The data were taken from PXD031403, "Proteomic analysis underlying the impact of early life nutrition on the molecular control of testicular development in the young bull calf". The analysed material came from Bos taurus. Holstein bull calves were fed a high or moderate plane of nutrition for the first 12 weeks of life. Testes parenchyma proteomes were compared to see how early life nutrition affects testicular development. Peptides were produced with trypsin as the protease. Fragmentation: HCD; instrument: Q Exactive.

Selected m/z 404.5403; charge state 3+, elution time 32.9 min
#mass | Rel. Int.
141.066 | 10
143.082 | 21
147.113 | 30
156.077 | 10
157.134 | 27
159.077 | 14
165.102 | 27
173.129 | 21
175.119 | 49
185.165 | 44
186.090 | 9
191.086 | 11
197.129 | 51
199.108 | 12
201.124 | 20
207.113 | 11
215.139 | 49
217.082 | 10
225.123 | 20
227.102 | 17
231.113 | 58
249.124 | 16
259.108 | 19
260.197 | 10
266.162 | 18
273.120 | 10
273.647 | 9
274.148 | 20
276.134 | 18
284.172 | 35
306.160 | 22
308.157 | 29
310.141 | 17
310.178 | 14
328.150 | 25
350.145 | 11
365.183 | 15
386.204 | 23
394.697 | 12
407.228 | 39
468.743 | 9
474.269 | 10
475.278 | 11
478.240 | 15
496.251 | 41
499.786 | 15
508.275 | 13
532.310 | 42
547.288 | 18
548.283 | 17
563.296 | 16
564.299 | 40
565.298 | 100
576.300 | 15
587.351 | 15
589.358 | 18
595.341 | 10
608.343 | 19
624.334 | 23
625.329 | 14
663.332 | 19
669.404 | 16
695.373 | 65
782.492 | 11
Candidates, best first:
  FQPETLPDHK [very likely, 90%]
Monoisotopic mass: 1210.5982 Da | Mass error: +0.7 ppm | Explained intensity: 13% | Bonds covered: 4 of 9 | Protein match: Tissue alpha-L-fucosidase (FUCA1, Q2KIM0) | Position in protein: 286-295 | Precursor neutral mass: 1210.599 Da | Stretches of unproven order: F1-Q2, P3-L6, P7-D8
Interpreted peaks:
- y1, 147.113
- b2-NH3, 259.108
- y2-H2O, 266.162
- b2, 276.134
- y2, 284.172
- y8++, 468.743
- y4-H2O, 478.240
- y4, 496.251